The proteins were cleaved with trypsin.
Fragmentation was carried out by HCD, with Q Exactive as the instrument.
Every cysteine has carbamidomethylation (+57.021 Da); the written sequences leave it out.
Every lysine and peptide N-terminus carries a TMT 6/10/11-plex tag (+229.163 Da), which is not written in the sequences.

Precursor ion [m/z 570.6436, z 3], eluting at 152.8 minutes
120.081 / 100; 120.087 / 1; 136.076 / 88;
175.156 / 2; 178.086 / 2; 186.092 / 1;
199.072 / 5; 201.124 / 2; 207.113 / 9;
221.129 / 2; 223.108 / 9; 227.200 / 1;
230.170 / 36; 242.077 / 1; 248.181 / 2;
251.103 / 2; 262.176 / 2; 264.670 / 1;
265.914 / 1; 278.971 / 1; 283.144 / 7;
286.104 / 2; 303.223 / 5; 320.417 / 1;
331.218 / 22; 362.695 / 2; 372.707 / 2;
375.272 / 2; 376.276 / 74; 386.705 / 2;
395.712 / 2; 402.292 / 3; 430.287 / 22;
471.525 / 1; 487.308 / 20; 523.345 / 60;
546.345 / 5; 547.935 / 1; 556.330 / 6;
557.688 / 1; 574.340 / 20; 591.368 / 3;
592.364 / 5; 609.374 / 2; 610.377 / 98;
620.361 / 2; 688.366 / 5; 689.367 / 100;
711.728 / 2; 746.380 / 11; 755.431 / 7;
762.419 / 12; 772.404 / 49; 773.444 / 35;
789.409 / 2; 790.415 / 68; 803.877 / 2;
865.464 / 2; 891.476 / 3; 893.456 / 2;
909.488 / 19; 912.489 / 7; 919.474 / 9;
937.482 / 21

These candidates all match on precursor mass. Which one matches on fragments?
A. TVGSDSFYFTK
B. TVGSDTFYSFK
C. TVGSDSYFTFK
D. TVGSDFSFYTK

Choice B, TVGSDTFYSFK. Matched b and y ions: 6 for A, 12 for B, 8 for C and 6 for D.

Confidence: 0.99
Fragment matches:
376.276 y1
523.345 y2
262.176 y2 2+
610.377 y3
773.444 y4
331.218 b1
430.287 b2
487.308 b3
574.340 b4
689.367 b5
790.415 b6
937.482 b7
592.364 y3-H2O
755.431 y4-H2O
556.330 b4-H2O
772.404 b6-H2O
919.474 b7-H2O
303.223 a1
402.292 a2
546.345 a4
762.419 a6
909.488 a7
223.108 internal-YS-CO
251.103 internal-YS
120.081 Imm-F
136.076 Imm-Y
230.170 tag ion